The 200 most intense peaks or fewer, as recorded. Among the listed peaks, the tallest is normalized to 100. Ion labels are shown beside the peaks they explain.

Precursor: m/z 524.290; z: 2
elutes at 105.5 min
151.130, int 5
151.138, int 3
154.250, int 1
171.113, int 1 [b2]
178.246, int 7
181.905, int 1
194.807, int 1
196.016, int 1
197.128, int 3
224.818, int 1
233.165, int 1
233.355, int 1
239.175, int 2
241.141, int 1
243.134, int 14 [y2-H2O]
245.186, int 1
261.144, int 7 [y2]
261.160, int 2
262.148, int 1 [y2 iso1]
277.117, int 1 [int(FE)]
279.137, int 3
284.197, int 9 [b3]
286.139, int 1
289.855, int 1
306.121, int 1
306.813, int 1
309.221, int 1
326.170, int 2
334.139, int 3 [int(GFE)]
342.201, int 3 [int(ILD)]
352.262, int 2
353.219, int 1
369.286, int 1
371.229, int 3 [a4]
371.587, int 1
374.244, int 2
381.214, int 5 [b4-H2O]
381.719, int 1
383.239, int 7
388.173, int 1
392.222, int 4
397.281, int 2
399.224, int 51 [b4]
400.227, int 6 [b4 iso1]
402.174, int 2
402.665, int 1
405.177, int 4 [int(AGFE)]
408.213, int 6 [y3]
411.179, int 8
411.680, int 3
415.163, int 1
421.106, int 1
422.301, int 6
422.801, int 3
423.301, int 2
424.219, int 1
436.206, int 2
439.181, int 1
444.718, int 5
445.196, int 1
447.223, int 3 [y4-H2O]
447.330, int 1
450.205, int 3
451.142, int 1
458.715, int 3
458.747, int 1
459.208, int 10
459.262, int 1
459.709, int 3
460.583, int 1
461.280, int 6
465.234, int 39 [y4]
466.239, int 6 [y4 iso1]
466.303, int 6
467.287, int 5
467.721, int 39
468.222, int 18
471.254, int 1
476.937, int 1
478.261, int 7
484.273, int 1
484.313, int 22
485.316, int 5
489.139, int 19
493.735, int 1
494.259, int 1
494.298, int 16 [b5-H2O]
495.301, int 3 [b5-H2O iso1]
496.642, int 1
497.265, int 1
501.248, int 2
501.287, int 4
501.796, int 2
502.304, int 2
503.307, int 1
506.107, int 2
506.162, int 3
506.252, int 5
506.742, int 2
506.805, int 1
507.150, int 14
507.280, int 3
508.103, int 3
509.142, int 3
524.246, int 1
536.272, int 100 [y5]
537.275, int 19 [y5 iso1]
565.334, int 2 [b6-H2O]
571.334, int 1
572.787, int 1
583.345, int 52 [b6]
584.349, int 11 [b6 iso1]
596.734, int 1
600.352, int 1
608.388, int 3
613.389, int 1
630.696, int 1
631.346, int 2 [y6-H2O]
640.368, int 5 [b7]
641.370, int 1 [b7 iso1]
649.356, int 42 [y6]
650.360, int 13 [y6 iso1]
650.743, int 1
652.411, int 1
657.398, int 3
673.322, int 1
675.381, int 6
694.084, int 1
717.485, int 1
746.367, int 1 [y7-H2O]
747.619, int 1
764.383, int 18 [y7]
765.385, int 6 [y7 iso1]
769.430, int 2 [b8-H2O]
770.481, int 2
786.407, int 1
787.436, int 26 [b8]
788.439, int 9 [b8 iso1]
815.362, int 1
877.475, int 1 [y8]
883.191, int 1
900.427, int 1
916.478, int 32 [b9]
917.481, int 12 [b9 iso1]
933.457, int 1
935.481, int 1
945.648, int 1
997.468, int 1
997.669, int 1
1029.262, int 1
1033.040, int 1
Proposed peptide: GILDIAGFEI
Confidence: confident
Modifications: none; Chemical formula: C49H78N10O15; Calculated monoisotopic mass: 1046.5648 Da; Backbone bonds with an ion: 8 of 9; Measured neutral mass: 1046.565 Da; Order taken from the database: G1-I2

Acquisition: Sample from Homo sapiens. Sample details: material: CD34-enriched hematopoietic progenitor cells from mobilized blood; clinical group: benign (no hematological malignancy); extract: HLA class I peptides (W6/32 immunoaffinity); method: nano-LC-MS/MS, Orbitrap Fusion Lumos, CID, positive. Digestion enzyme: none used. Fragmentation technique: CID.